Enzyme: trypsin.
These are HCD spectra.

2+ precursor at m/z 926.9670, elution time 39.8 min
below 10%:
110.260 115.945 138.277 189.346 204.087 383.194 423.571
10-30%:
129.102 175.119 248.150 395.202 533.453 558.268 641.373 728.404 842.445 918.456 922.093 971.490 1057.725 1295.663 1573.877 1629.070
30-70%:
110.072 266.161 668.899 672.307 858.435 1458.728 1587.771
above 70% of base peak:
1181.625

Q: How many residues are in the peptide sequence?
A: Number of residues: 16.

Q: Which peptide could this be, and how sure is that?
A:
1. HKEYNPIENSPGNVVR (99%)

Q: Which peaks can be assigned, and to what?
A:
m/z 1181.63: y_11
m/z 110.07: Imm-H
m/z 266.16: b_2
m/z 1587.77: y_14
m/z 858.44: y_15^2
m/z 672.31: b_5
m/z 1458.73: y_13
m/z 395.20: b_3
m/z 641.37: y_6
m/z 1295.66: y_12
m/z 248.15: b_2-H2O
m/z 918.46: prec-NH3^2
m/z 842.45: y_8
m/z 971.49: y_9
m/z 175.12: y_1
m/z 728.40: y_7
m/z 558.27: b_4

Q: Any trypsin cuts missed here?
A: Missed sites: 1, after K2.